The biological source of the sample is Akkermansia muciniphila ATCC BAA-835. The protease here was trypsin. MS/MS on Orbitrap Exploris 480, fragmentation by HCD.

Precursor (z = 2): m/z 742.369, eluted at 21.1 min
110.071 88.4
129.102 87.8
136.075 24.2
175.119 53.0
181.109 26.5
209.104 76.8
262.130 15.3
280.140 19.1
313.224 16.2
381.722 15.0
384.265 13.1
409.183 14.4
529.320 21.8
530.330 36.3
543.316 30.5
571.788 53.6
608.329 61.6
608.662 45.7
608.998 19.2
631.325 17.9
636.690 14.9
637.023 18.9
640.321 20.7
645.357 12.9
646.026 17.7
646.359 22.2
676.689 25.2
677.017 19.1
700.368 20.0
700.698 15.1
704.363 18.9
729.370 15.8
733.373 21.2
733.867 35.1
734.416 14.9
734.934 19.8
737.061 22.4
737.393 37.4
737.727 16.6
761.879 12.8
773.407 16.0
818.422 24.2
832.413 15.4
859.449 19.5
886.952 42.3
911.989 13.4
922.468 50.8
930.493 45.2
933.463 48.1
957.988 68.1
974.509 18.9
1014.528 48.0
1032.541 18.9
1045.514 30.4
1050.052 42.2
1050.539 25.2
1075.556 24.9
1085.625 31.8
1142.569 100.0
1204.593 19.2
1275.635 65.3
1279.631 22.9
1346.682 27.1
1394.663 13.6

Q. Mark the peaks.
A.
- 175.119: y1
- 974.509: y8
- 1075.556: y9
- 1204.593: y10
- 1275.635: y11
- 1346.682: y12
- 209.104: b2
- 280.140: b3
- 409.183: b4
- 262.130: b3-H2O
- 181.109: a2
- 110.071: immonium H

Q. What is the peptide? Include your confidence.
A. HAAETGQMEQLIR
Probability: 0.99
Likely interfering peptide: KAIAAHLKDHPDADVDELIR (3+), giving b3 313.224, y4 530.330, y5 645.357, y7 859.449, y8 930.493, y9 1045.514, b10 1085.625, y10 1142.569, y11 1279.631, y12 1394.663